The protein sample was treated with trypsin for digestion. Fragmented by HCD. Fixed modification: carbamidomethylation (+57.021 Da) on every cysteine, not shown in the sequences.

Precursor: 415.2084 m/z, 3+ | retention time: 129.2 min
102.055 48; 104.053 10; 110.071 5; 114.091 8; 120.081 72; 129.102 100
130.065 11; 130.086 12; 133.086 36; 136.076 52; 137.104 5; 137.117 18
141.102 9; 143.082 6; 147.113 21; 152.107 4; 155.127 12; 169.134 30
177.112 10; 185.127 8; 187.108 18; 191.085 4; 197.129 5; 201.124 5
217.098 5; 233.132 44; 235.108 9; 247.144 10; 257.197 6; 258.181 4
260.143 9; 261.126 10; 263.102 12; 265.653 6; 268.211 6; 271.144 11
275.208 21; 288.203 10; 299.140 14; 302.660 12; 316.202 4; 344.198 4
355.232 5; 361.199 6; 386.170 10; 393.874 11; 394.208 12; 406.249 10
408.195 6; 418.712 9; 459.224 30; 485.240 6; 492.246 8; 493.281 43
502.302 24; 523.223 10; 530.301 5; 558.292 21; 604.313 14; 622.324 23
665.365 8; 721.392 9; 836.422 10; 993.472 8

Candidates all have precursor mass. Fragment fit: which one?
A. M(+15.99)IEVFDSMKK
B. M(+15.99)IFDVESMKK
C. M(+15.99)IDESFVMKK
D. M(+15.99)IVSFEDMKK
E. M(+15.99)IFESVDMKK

Option: B; peptide: M(+15.99)IFDVESMKK.

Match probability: 99%
Marked peaks: 102.055 -> immonium E, 104.053 -> immonium M, 120.081 -> immonium F, 129.102 -> y1-H2O, 130.086 -> y1-NH3, 147.113 -> y1, 197.129 -> b2-CH4SO, 233.132 -> a2, 247.144 -> y4^2, 257.197 -> y2-H2O, 258.181 -> y2-NH3, 261.126 -> b2, 275.208 -> y2, 302.660 -> y5-H2O^2, 344.198 -> b3-CH4SO, 361.199 -> y6^2, 393.874 -> precursor-CH4SO^3, 394.208 -> precursor-CH4SO^3+i, 406.249 -> y3, 408.195 -> b3, 418.712 -> y7^2, 459.224 -> b4-CH4SO, 492.246 -> y8^2, 493.281 -> y4, 523.223 -> b4, 558.292 -> b5-CH4SO, 604.313 -> y5-H2O, 622.324 -> y5, 721.392 -> y6, 836.422 -> y7